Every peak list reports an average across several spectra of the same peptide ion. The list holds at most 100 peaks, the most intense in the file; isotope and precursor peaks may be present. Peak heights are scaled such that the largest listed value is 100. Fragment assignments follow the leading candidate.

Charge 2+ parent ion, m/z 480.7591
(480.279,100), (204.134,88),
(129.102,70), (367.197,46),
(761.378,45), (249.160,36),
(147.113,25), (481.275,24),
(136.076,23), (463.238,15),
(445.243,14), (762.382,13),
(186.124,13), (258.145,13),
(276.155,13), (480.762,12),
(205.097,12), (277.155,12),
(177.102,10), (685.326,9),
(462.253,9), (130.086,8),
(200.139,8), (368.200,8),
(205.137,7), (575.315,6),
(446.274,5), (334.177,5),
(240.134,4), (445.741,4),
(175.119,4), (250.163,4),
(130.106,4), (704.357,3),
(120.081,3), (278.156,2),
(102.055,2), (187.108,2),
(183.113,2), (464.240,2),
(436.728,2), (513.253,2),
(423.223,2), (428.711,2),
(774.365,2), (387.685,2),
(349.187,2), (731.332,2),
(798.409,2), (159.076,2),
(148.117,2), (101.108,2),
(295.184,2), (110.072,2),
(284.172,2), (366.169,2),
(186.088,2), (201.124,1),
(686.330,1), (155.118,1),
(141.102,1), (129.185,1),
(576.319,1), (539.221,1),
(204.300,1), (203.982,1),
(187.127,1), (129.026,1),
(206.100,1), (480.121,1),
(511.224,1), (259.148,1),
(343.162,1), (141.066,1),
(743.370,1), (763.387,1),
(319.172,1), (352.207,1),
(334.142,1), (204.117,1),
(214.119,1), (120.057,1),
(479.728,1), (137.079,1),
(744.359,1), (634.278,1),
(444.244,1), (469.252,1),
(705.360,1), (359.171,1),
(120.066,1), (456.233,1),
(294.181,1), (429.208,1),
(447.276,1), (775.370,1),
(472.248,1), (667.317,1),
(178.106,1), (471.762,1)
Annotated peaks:
- y1 +R, 175.119
- y4 +GLT, 446.274
- y5 +E, 575.315
- y6 +E, 704.357
- y7 +G, 761.378
- y8^2+ +K, 445.243
- b2 +AK, 200.139
- y7-H2O, 743.370
- y7-NH3, 744.359
- y8-NH3^2+, 436.728
- b2-NH3, 183.113
- b3-NH3, 240.134
- b7-H2O^2+, 334.177
- parent-NH3^2+, 472.248
- parent^2+, 480.762
- K immonium, 101.108
- E immonium, 102.055
- y8^2+ M+1, 445.741
- y4 M+1, 447.276
- y5 M+1, 576.319
- y6 M+1, 705.360
- y7 M+1, 762.382
- y7 M+2, 763.387
Possible identities:
* AKGEEGLTR (prob. 99%)
Calculated monoisotopic mass: 959.5036 Da
Backbone bonds with an ion: 6 of 8
Stretches of unproven order: G6-T8

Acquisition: This sample is of Escherichia coli origin. Fragmentation used: HCD.